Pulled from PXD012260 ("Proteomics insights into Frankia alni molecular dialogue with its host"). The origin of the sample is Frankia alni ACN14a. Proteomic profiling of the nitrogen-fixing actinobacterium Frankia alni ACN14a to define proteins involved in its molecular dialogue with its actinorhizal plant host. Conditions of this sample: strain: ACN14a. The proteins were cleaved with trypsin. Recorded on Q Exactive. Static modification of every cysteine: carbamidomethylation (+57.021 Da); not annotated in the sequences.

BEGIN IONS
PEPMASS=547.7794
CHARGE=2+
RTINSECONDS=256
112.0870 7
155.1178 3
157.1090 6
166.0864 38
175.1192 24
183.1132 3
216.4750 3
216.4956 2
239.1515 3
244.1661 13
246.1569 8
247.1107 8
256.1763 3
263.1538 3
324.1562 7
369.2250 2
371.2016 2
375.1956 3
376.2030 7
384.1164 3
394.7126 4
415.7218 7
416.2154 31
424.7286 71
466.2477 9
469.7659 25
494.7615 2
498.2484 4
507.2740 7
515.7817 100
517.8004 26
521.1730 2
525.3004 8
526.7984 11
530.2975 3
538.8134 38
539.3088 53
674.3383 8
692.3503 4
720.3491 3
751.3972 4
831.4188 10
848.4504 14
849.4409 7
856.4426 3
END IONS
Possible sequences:
#1 VM(ox)PPEHGRR (confidence 0.98)
Modifications: oxidation on M2 | Molecular formula: C45H75N17O13S | Taxon: Frankia alni | Measured neutral mass: 1093.544 Da | Residues the ladder does not order: P4-E5, H6-R8
Explained peaks: 175.1192 -> y1; 525.3004 -> y4; 263.1538 -> y4 2+; 751.3972 -> y6; 376.2030 -> y6 2+; 848.4504 -> y7; 424.7286 -> y7 2+; 498.2484 -> y8 2+; 247.1107 -> b2; 157.1090 -> y1-H2O; 831.4188 -> y7-NH3; 415.7218 -> y7-H2O 2+; 416.2154 -> y7-NH3 2+; 466.2477 -> y8-CH4SO 2+; 183.1132 -> b2-CH4SO; 856.4426 -> b8-CH4SO; 515.7817 -> prec-CH4SO 2+; 324.1562 -> int. PPE; 674.3383 -> int. PPEHGR; 112.0870 -> imm. R-NH3